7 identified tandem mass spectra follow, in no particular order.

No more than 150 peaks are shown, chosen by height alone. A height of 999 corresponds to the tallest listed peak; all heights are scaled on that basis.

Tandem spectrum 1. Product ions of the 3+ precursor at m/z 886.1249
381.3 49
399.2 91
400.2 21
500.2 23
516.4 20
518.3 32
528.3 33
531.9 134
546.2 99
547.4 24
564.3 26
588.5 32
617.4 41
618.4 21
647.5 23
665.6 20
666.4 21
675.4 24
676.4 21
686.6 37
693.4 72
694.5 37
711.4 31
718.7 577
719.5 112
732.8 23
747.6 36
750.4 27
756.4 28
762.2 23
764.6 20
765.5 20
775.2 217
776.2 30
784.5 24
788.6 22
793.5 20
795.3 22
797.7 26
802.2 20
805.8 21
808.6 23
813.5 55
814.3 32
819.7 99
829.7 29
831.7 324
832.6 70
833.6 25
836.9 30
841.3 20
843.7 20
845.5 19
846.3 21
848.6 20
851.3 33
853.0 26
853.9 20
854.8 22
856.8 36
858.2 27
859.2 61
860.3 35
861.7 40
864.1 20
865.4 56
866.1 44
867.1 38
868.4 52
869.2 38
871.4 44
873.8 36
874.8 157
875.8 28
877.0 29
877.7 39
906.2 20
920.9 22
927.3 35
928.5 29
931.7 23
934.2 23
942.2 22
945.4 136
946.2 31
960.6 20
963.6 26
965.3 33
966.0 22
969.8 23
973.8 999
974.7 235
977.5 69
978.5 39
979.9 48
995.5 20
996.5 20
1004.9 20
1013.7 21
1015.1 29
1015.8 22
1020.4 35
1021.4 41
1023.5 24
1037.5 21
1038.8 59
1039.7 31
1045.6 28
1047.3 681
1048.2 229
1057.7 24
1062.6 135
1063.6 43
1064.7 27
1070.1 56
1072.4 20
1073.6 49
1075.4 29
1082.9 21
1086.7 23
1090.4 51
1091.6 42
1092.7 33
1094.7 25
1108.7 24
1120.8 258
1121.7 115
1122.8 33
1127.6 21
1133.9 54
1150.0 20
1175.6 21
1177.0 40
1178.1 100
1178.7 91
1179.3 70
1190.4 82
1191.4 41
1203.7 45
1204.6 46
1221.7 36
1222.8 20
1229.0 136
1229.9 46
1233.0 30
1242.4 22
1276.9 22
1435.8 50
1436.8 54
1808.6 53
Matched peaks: 399.2 b4-H2O, 400.2 b4-H2O M+1, 531.9 y9 2+, 546.2 b5-H2O, 547.4 b5-H2O M+1, 564.3 b5, 711.4 b6, 718.7 y12 2+, 775.2 y13 2+, 819.7 y21 3+, 831.7 y14 2+, 945.4 y16 2+, 973.8 y17 2+, 995.5 b9, 1047.3 y18 2+, 1062.6 y9, 1063.6 y9 M+1, 1120.8 y19 2+, 1175.6 y10, 1178.1 y20 2+, 1221.7 b11, 1222.8 b11 M+1, 1229.0 y21 2+, 1435.8 y12, 1436.8 y12 M+1
Candidate sequences:
1. EATDFFGNLLLPYIPDM[+15.9949]LKFPAK, probability 0.99
Neutral mass: 2655.353 Da

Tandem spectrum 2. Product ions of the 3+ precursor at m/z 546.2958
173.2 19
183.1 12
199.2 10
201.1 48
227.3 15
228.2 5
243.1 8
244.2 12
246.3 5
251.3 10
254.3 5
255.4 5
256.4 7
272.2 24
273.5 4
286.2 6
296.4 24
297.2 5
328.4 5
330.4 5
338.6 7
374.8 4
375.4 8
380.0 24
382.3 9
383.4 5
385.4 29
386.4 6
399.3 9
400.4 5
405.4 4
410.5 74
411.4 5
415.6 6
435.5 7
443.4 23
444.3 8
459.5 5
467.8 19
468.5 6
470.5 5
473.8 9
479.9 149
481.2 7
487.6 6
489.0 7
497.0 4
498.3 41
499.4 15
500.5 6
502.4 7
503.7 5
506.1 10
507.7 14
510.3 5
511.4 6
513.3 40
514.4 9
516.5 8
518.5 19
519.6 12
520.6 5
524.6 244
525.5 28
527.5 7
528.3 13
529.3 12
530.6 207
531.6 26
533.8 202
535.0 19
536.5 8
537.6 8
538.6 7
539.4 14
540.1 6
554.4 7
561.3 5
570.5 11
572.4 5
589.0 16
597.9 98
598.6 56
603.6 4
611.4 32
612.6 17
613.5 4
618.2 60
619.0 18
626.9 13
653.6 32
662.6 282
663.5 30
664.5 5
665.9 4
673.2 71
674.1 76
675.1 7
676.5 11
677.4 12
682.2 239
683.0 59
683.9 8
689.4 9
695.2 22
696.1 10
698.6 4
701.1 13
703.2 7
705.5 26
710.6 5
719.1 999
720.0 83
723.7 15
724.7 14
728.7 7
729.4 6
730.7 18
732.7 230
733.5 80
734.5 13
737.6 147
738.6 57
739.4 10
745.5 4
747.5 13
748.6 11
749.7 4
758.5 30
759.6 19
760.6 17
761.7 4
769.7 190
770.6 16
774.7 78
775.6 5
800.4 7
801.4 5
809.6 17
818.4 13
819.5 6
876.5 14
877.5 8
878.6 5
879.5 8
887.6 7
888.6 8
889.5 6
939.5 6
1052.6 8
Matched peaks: 201.1 b2, 385.4 y3, 386.4 y3 M+1, 410.5 y7 2+, 443.4 b4, 444.3 b4 M+1, 479.9 y12 3+, 498.3 y4, 499.4 y4 M+1, 524.6 y9-H2O 2+ or y9-NH3 2+, 597.9 y10 2+, 611.4 y5, 612.6 y5 M+1, 662.6 y11 2+, 719.1 y12 2+, 769.7 y13 2+
Candidate sequences:
1. VTLEEMDAHLLPLR, probability 0.99
Neutral mass: 1635.866 Da

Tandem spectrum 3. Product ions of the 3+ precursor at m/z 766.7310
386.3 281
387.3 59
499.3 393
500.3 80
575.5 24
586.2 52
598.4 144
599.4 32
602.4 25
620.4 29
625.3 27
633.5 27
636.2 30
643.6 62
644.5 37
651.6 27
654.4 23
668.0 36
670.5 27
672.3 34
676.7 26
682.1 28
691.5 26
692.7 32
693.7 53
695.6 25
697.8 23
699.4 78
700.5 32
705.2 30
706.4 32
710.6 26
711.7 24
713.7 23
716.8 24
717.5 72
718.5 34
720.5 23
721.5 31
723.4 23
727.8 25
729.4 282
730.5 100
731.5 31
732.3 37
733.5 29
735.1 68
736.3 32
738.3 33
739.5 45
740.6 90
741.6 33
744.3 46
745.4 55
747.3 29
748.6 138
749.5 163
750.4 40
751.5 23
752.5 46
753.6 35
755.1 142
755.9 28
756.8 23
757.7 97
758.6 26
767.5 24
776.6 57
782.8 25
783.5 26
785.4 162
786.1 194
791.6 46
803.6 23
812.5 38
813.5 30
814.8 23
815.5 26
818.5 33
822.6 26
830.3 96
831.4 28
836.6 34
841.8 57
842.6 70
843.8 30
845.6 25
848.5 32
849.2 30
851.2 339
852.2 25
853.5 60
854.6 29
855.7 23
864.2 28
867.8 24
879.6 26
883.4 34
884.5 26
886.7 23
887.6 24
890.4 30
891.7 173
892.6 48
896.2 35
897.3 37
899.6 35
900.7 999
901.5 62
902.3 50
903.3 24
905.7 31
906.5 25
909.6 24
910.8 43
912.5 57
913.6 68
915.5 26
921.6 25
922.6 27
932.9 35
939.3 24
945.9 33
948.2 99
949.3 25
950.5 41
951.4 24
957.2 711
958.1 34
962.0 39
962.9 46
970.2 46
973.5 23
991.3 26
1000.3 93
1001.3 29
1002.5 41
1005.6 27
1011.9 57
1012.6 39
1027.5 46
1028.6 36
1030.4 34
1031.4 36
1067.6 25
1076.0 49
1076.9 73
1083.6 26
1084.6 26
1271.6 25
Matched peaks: 386.3 y3, 387.3 y3 M+1, 499.3 y4, 500.3 y4 M+1, 598.4 y5, 599.4 y5 M+1, 729.4 y6, 730.5 y6 M+1, 785.4 b14 2+, 851.2 b15 2+, 891.7 b16-H2O 2+, 900.7 b16 2+, 948.2 b17-H2O 2+, 957.2 b17 2+
Candidate sequences:
1. EMVEDIIAEQIANIMVLPNR, probability 0.99
Neutral mass: 2297.171 Da

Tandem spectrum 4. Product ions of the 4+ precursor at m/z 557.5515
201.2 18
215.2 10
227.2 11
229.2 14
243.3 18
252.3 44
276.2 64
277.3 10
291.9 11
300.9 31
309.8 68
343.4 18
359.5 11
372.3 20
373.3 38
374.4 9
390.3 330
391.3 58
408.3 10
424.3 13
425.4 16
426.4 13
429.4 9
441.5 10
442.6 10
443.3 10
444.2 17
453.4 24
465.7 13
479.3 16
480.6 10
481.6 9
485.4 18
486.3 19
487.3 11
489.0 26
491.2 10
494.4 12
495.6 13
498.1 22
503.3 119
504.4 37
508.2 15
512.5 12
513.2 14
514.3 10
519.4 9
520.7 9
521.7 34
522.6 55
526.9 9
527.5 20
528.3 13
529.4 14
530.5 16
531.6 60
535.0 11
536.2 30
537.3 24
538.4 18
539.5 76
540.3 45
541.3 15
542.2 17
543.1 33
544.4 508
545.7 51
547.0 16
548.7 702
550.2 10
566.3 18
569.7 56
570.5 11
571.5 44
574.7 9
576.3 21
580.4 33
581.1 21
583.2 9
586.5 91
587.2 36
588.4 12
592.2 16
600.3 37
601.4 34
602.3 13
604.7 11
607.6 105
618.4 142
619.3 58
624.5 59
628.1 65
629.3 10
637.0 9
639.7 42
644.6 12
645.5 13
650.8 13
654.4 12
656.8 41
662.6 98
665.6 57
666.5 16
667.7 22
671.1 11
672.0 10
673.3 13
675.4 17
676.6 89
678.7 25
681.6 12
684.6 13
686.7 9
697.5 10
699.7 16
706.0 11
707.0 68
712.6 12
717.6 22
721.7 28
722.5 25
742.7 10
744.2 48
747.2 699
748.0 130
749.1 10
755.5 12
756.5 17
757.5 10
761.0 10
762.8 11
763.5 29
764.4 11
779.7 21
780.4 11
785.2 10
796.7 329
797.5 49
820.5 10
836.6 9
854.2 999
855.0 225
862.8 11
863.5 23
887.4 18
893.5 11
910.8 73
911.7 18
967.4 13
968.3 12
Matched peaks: 276.2 y2, 390.3 y3, 391.3 y3 M+1, 503.3 y4, 504.4 y4 M+1, 548.7 y13 3+, 586.5 y14 3+, 600.3 y5-H2O, 618.4 y5, 619.3 y5 M+1, 662.6 y16 3+ or y11 2+, 717.6 y6, 796.7 b13-H2O 2+, 854.2 b14-H2O 2+
Candidate sequences:
1. ELDLLYRPHPLYVDLNTR, probability 0.99
Neutral mass: 2226.177 Da

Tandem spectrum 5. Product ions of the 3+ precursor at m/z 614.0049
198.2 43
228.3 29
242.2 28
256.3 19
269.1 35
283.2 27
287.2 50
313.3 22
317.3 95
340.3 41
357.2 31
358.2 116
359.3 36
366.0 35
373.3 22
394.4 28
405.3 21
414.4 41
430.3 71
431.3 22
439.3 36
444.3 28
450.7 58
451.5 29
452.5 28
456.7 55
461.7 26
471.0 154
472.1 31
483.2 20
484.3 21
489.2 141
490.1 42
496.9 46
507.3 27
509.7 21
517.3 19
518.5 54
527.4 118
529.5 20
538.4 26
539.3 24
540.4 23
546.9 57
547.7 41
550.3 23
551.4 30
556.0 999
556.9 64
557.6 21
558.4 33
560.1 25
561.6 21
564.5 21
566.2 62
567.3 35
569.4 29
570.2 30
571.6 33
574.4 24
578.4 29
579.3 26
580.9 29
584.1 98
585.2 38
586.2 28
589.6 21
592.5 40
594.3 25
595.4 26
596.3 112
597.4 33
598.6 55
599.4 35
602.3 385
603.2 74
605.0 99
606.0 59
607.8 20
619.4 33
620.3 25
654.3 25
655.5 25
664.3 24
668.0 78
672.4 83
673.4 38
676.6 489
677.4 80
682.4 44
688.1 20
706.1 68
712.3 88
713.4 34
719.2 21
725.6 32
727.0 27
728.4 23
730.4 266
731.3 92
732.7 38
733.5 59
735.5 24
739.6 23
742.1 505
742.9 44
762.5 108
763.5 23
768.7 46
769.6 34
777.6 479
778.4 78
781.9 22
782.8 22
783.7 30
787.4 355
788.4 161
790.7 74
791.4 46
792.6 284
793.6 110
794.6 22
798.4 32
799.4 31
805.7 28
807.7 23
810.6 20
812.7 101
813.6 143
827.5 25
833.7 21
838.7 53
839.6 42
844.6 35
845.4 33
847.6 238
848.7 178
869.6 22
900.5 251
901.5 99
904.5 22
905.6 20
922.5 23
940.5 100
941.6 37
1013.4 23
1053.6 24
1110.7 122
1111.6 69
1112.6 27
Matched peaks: 287.2 b4, 317.3 y3, 358.2 b5, 359.3 b5 M+1, 430.3 y4, 431.3 y4 M+1, 471.0 b10 2+, 489.2 b6, 490.1 b6 M+1, 527.4 b11 2+, 556.0 y10 2+, 558.4 y5, 602.3 b7, 603.2 b7 M+1, 672.4 y6, 673.4 y6 M+1, 676.6 y12 2+, 712.3 b8-H2O, 730.4 b8, 731.3 b8 M+1, 742.1 y13 2+, 762.5 b15 2+, 777.6 y14 2+, 787.4 y7, 788.4 y7 M+1, 827.5 b9, 847.6 b17 2+, 900.5 y8, 901.5 y8 M+1, 940.5 b10, 941.6 b10 M+1, 1053.6 b11, 1110.7 y10, 1111.6 y10 M+1
Candidate sequences:
1. GSAAAMLQPLLDNQIGLK, probability 0.99
Neutral mass: 1838.993 Da

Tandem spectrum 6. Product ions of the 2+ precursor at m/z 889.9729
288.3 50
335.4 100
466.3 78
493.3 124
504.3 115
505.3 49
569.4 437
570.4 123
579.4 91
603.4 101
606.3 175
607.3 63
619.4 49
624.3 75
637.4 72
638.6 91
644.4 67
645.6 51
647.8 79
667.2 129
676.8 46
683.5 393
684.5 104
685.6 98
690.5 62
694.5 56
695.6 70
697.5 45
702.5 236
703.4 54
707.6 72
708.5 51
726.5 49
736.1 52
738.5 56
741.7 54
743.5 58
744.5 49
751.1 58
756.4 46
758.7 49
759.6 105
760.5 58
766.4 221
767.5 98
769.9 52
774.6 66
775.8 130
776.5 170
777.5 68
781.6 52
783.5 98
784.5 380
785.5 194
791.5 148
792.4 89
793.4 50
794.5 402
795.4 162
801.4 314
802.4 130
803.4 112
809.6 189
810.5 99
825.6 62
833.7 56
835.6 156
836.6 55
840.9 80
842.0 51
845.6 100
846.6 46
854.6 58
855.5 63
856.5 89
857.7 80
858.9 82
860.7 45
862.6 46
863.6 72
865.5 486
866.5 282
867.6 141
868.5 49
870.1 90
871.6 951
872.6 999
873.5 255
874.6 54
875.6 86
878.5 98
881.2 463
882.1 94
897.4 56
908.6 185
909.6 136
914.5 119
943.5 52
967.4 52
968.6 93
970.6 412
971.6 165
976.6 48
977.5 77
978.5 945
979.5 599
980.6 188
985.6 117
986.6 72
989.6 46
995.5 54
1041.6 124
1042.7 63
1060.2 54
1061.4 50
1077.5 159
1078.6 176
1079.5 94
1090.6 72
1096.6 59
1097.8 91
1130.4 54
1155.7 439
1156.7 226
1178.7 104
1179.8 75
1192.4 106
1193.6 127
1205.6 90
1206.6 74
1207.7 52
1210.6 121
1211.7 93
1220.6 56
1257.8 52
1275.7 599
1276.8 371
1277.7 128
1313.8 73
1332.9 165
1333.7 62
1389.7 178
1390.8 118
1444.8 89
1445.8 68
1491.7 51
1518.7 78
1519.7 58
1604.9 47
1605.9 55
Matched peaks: 335.4 y3, 466.3 y4, 504.3 b4, 505.3 b4 M+1, 579.4 y5, 638.6 y12 2+, 690.5 y6-NH3, 783.5 b7-H2O, 784.5 b7-NH3, 785.5 b7-NH3 M+1, 794.5 y7, 795.4 y7 M+1, 801.4 b7, 802.4 b7 M+1, 865.5 y8, 866.5 y8 M+1, 881.2 precursor-H2O 2+, 914.5 b8, 968.6 b9-NH3, 978.5 y9, 979.5 y9 M+1, 985.6 b9, 986.6 b9 M+1, 1077.5 y10, 1178.7 y11, 1179.8 y11 M+1, 1257.8 y12-H2O, 1275.7 y12, 1276.8 y12 M+1, 1313.8 b12, 1389.7 y13, 1390.8 y13 M+1, 1444.8 b13, 1445.8 b13 M+1, 1604.9 a15
Candidate sequences:
1. LFENPTVLASQIMSTK, probability 0.99
Neutral mass: 1777.931 Da

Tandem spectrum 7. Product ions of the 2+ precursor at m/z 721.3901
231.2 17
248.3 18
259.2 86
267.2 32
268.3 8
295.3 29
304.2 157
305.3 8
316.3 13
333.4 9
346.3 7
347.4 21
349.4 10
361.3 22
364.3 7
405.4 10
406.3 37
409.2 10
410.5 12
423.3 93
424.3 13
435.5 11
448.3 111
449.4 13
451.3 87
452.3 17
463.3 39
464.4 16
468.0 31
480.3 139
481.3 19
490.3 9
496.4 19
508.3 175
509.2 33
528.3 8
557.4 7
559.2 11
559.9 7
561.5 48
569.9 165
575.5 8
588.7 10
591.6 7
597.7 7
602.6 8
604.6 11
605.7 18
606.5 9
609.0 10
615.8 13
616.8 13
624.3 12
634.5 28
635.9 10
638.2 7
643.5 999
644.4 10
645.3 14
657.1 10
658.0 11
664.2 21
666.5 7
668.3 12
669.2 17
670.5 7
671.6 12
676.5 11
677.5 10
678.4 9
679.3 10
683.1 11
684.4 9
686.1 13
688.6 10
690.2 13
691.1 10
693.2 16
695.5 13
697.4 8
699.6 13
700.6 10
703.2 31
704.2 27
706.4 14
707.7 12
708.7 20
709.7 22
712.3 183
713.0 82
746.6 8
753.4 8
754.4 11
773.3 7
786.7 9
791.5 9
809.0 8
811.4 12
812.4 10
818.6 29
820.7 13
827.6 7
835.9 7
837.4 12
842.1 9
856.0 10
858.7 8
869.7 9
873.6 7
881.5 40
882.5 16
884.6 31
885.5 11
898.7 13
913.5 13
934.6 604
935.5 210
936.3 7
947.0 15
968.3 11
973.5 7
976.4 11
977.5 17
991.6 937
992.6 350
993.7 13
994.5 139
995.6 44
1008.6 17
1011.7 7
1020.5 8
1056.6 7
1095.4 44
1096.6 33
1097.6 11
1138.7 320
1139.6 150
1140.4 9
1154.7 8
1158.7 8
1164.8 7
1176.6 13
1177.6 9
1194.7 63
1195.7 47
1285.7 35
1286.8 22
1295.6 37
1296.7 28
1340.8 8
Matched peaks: 304.2 b3, 347.4 y3, 423.3 a4, 448.3 y4, 449.4 y4 M+1, 451.3 b4, 452.3 b4 M+1, 468.0 y8 2+, 480.3 a5, 508.3 b5, 509.2 b5 M+1, 561.5 y5, 569.9 y10 2+, 634.5 y11-H2O 2+, 643.5 y11 2+, 712.3 precursor-H2O 2+, 881.5 b8, 882.5 b8 M+1, 934.6 y8, 935.5 y8 M+1, 991.6 y9, 992.6 y9 M+1, 994.5 b9, 995.6 b9 M+1, 1138.7 y10, 1139.6 y10 M+1, 1194.7 b11, 1195.7 b11 M+1, 1285.7 y11, 1286.8 y11 M+1, 1295.6 b12, 1296.7 b12 M+1
Candidate sequences:
1. GVFFGPEFITVTK, probability 0.99
Neutral mass: 1440.766 Da

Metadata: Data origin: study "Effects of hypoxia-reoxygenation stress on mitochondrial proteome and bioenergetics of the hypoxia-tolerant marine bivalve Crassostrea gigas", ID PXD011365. Species: Magallana gigas. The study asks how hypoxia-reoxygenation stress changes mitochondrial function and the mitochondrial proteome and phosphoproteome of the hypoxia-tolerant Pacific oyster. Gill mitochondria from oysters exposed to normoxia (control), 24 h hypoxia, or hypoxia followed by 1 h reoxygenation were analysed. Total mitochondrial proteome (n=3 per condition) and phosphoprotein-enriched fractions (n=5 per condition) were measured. Sample conditions: material: gill mitochondria; extract: phosphoprotein-enriched mitochondrial proteins. The proteins underwent trypsin digestion. MS2 resolution: low (0.5 m/z tolerance).